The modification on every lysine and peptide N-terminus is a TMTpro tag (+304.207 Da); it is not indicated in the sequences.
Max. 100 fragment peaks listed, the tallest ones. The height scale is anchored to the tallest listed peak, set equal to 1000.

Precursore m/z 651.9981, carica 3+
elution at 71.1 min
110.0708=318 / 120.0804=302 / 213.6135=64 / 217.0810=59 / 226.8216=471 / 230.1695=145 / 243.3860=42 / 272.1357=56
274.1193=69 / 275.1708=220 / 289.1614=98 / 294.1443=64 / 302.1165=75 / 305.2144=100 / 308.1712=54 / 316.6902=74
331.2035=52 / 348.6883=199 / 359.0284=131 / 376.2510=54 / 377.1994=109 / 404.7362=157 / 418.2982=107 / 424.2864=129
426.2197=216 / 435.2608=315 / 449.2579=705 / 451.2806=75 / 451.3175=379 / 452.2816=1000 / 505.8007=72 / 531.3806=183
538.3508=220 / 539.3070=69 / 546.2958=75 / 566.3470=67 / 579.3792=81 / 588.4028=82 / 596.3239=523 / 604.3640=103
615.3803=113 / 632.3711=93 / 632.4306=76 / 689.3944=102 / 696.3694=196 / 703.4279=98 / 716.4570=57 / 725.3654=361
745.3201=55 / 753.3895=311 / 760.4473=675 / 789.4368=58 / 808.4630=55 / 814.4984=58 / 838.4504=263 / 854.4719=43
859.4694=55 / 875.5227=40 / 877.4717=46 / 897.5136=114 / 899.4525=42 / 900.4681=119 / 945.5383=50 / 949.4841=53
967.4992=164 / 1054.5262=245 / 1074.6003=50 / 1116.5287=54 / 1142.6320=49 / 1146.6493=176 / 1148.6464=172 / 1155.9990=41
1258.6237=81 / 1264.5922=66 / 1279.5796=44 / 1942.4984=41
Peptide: FPM(ox)GFSELEGIHNR
ID confidence: very strong, 99%
Modifications: oxidation on M3 | Formula: C81[13C]7H133N21[15N]2O25S | Precursor mass error: -0.7 ppm | Matched intensity: 43% | Bonds covered: 11 of 13 | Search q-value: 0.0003 | Protein match: Glycine--tRNA ligase (glyQS, Q6MNT9) | Protein positions: 259-272 | Order taken from the database: P2-M3, N13-R14
Peak identities:
110.0708 imm H
120.0804 imm F
213.6135 y3++
272.1357 y2-NH3
289.1614 y2
302.1165 int(PM(ox)G)
305.2144 whole tag
308.1712 int(GIH)
424.2864 a1
426.2197 y3
452.2816 b1
539.3070 y4
596.3239 y5
632.3711 b3-CH4SO
689.3944 b4-CH4SO
696.3694 b3
725.3654 y6
753.3895 b4
838.4504 y7
900.4681 b5
949.4841 y8-H2O
967.4992 y8
1054.5262 y9
1116.5287 b7
1258.6237 y11

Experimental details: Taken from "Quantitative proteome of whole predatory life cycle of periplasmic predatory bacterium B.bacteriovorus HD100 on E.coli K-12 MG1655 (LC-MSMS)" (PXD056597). Sample source (organism): Bdellovibrio bacteriovorus HD100. Recorded for this sample: strain: HD100 and K-12 MG1655; material: cell pellet; genotype: wild type; medium: Ca/HEPES buffer. Digestion protease: trypsin. Instrument = Orbitrap Fusion Lumos.